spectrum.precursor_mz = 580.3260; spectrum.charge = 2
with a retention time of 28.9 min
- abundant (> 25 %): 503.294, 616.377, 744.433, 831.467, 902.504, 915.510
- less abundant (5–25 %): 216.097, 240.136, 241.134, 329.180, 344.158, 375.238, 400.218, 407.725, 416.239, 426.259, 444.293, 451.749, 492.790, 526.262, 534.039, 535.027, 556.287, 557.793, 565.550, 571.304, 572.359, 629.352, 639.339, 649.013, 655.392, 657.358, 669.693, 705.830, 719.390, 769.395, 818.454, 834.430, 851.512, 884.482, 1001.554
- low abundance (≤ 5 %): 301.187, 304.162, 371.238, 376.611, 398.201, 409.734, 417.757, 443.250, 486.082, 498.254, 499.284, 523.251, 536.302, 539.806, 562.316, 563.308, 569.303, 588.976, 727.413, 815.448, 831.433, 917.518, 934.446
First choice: ASVASQLGAISR (prob. 0.99)
Mods: none
Mass error: +1.5 ppm
Intensity explained: 55%
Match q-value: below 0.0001
From protein: Glycosyltransferase family 1 protein (CCNA_03922, A0A0H3J1H3)
Protein positions: 42-53
Organism: Caulobacter vibrioides
Precursor neutral mass: 1158.637 Da
Fragment assignments: 831.467 = y8, 503.294 = y5, 902.504 = y9, 616.377 = y6, 744.433 = y7, 639.339 = b7-H2O, 375.238 = y3, 416.239 = y8++, 884.482 = y9-H2O, 526.262 = b6-H2O, 407.725 = y8-NH3++, 240.136 = b3-H2O, 329.180 = b4, 657.358 = b7, 400.218 = internal-ASQL, 216.097 = internal-SQ, 451.749 = y9++, 727.413 = y7-NH3, 536.302 = y11-NH3++, 443.250 = y9-NH3++, 301.187 = a4, 398.201 = b5-H2O

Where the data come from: This one is from Caulobacter vibrioides NA1000. Recorded for this sample: strain: NA1000; medium: PYE. Protein cleavage by trypsin. The mass spectrometer was timsTOF Pro.